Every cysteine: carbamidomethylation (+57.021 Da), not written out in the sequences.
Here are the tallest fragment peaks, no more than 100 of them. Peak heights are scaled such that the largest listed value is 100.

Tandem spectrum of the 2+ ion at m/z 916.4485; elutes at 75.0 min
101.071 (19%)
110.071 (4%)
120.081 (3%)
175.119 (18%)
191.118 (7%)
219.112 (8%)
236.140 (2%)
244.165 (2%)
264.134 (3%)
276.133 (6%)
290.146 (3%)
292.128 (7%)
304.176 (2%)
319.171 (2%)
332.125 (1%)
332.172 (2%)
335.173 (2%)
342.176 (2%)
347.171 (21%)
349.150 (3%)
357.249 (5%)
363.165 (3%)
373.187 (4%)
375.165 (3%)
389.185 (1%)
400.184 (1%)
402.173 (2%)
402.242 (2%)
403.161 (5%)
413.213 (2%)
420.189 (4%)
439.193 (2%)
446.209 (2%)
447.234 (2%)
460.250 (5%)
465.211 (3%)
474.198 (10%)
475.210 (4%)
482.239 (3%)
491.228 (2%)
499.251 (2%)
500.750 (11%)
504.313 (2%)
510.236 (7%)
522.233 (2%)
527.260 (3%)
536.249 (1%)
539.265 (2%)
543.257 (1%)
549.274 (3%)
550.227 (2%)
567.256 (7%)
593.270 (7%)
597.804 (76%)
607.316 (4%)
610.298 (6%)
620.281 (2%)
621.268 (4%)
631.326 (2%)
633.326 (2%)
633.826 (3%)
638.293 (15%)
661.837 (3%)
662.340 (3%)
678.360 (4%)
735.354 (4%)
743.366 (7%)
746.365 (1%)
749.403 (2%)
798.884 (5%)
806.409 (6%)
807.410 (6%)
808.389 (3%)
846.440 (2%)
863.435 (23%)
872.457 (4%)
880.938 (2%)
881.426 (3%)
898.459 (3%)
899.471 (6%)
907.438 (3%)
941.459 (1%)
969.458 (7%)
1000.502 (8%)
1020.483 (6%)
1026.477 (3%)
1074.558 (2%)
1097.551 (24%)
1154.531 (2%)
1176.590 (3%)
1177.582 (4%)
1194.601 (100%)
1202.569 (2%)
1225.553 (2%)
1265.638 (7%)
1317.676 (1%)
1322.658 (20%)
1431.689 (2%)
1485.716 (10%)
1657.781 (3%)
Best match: AFQYGAPPHGGAAFGIDR - 99%
Mods: none
Chemical formula: C84H118N24O23
Mass error: +1.2 ppm
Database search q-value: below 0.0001
Observed mass: 1830.882 Da
Order taken from the database: G15-I16
Ions assigned:
| m/z | ion |
|---|---|
| 175.12 | y_1 |
| 290.15 | y_2 |
| 460.25 | y_4 |
| 607.32 | y_5 |
| 678.36 | y_6 |
| 749.40 | y_7 |
| 806.41 | y_8 |
| 863.44 | y_9 |
| 1000.50 | y_10 |
| 500.75 | y_10(2+) |
| 1097.55 | y_11 |
| 549.27 | y_11(2+) |
| 1194.60 | y_12 |
| 597.80 | y_12(2+) |
| 1265.64 | y_13 |
| 633.33 | y_13(2+) |
| 1322.66 | y_14 |
| 661.84 | y_14(2+) |
| 1485.72 | y_15 |
| 743.37 | y_15(2+) |
| 807.41 | y_16(2+) |
| 880.94 | y_17(2+) |
| 219.11 | b_2 |
| 347.17 | b_3 |
| 510.24 | b_4 |
| 567.26 | b_5 |
| 638.29 | b_6 |
| 735.35 | b_7 |
| 969.46 | b_9 |
| 1026.48 | b_10 |
| 1154.53 | b_12 |
| 1225.55 | b_13 |
| 1657.78 | b_17 |
| 1176.59 | y_12-H2O |
| 1177.58 | y_12-NH3 |
| 798.88 | y_16-NH3(2+) |
| 550.23 | b_5-NH3 |
| 620.28 | b_6-H2O |
| 621.27 | b_6-NH3 |
| 191.12 | a_2 |
| 319.17 | a_3 |
| 482.24 | a_4 |
| 610.30 | a_6 |
| 941.46 | a_9 |
| 907.44 | prec-H2O(2+) |
| 264.13 | internal QY-CO |
| 276.13 | internal FQ |
| 292.13 | internal QY |
| 332.17 | internal PPH |
| 349.15 | internal QYG |
| 420.19 | internal QYGA |
| 101.07 | imm Q |
| 110.07 | imm H |
| 120.08 | imm F |
| 633.83 | y_13(2+) isotope |
| 662.34 | y_14(2+) isotope |

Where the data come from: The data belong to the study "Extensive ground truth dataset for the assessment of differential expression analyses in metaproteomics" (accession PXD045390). The peptides come from proteins digested with trypsin. Note that the data were acquired on Orbitrap Exploris 480 with HCD fragmentation.